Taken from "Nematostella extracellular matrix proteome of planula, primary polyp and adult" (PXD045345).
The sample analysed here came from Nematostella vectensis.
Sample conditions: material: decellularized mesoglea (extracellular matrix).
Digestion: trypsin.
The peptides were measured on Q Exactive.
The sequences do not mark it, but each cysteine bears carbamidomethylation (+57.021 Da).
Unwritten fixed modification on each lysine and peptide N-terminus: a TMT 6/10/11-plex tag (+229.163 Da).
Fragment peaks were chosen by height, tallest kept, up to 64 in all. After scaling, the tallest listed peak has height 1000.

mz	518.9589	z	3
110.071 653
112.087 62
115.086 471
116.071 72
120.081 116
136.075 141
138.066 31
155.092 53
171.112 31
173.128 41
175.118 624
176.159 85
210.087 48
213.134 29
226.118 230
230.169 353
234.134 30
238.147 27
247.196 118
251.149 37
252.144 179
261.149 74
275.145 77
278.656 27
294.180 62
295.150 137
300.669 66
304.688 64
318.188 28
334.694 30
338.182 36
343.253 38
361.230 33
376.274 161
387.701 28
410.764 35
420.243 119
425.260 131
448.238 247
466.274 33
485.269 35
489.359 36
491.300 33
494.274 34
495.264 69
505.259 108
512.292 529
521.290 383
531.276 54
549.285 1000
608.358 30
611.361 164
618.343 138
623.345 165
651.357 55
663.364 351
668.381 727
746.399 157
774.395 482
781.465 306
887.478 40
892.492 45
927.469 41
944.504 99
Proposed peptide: W[Dioxidation]TPQLGVSLHR
Chance of being right: 0.90
Other contenders: -
Mods: dioxidation on W1
Theoretical neutral mass: 1553.8517 Da
Share of listed intensity explained: 70%
Cleavages seen: 8 of 10
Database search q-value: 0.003
Protein: tRNA (cytosine(34)-C(5))-methyltransferase (NEMVEDRAFT_v1g20689, A7SAM8)
Location: 249-259
Species: Nematostella vectensis
Labelled peaks:
* 110.07 = H immonium
* 112.09 = R-NH3 immonium
* 171.11 = LG internal
* 175.12 = y1
* 213.13 = y3 2+
* 226.12 = PQ internal
* 230.17 = intact tag
* 251.15 = LH internal
* 295.15 = y2-NH3
* 334.69 = y6 2+
* 338.18 = SLH internal
* 420.24 = a1
* 425.26 = y3
* 448.24 = b1
* 495.26 = y4-NH3
* 512.29 = y4
* 521.29 = a2
* 531.28 = b2-H2O
* 549.29 = b2
* 611.36 = y5
* 618.34 = a3
* 651.36 = y6-NH3
* 668.38 = y6
* 746.40 = a4
* 774.40 = b4
* 781.47 = y7
* 887.48 = b5
* 892.49 = y8-NH3
* 927.47 = b6-NH3
* 944.50 = b6